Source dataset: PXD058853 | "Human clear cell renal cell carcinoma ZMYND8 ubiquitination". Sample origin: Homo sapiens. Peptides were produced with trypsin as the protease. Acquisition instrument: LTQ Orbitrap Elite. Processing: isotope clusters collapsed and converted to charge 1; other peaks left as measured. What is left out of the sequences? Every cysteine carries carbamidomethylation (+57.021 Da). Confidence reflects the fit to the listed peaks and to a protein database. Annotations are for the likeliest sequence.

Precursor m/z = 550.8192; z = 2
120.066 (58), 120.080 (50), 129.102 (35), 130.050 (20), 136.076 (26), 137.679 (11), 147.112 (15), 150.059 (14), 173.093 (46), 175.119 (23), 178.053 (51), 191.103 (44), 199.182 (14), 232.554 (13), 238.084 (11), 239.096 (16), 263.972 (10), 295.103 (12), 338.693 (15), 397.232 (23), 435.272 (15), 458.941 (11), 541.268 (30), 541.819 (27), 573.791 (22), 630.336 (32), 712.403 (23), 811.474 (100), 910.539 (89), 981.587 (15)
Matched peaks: y1 +T (120.07), y2 +A (191.10), b7 (712.40), b8 +V (811.47), b9 +V (910.54), b10 +A (981.59), y2-H2O (173.09), b8-H2O^2 (397.23), prec-H2O^2 (541.82)
Top hit: KPALQSSVVAT 85%
Formula: C48H85N13O16
Theoretical neutral mass: 1099.6237 Da
Precursor error: +0.1 ppm
Explained intensity: 49%
Bonds covered: 4 of 10
Taxon: Homo sapiens
Neutral mass: 1099.624 Da
Termini: one end was not made by the enzyme
Order not shown by the fragments: K1-S7